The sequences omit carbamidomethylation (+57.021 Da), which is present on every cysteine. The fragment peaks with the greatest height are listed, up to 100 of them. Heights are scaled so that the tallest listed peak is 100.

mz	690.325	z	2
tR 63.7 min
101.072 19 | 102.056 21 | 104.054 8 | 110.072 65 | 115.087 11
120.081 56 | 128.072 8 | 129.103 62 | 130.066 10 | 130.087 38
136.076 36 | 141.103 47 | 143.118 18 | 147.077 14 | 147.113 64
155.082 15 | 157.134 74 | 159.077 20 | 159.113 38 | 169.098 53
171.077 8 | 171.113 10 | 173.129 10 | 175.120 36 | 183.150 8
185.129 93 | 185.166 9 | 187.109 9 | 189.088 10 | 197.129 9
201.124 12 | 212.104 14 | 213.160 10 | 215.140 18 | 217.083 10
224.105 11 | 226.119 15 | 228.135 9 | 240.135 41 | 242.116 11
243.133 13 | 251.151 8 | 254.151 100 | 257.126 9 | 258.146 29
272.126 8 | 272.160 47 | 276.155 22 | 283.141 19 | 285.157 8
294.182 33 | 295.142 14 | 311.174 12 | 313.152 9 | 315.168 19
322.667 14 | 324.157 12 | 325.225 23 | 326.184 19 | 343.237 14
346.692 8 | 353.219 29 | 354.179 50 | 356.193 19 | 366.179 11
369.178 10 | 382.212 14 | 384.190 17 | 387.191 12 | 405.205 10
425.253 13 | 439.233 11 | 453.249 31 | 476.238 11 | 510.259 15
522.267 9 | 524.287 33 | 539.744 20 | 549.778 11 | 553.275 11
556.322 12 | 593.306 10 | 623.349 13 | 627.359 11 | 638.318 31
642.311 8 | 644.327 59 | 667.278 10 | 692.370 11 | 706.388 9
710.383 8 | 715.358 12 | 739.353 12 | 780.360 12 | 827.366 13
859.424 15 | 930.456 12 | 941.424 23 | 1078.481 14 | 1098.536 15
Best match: STLHNWMSEFK - very strong
PTMs: none; Elemental formula: C62H90N16O18S; Calculated monoisotopic mass: 1378.6340 Da; Intensity explained: 22%; Cleavages seen: 8 of 10; From protein: SWI/SNF-related matrix-associated actin-dependent regulator of chromatin subfamily A member 5 (SMARCA5, O60264); Neutral mass: 1378.635 Da; Stretches of unproven order: S1-T2, S8-E9
Peaks accounted for: 102.056 -> immonium E | 104.054 -> immonium M | 110.072 -> immonium H | 120.081 -> immonium F | 129.103 -> y1-H2O | 130.087 -> y1-NH3 | 147.113 -> y1 | 171.077 -> b2-H2O | 189.088 -> b2 | 294.182 -> y2 | 439.233 -> b4 | 510.259 -> y4 | 539.744 -> y8²⁺ | 553.275 -> b5 | 739.353 -> b6 | 941.424 -> y7 | 1078.481 -> y8

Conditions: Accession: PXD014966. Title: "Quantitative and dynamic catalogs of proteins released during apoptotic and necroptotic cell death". The sample derives from Homo sapiens. Recorded for this sample: time: 3 h; method: label-free. Proteins were proteolysed with trypsin. Peptide fragmentation: HCD.